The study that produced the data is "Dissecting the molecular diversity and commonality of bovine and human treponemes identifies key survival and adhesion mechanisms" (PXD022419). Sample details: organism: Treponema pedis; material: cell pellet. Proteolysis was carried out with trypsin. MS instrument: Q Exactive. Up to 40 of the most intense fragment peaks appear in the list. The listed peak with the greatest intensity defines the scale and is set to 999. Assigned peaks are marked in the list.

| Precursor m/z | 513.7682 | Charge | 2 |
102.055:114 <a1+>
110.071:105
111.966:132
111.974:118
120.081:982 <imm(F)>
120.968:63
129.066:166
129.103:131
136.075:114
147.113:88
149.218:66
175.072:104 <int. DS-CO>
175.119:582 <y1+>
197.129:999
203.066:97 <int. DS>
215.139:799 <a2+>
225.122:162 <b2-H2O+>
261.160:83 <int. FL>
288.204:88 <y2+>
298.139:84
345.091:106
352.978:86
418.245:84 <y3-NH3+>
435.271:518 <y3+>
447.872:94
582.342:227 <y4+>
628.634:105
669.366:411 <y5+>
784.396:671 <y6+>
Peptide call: EIDSFFLR, 99%
Molecular formula: C48H71N11O14
Mass error: +3.6 ppm
Explained intensity: 67%
Bond coverage: 6 of 7
Source protein: Hexokinase (TPE_0072, S5ZRE2)
Residues: 3-10
Observed mass: 1025.522 Da
Order taken from the database: E1-I2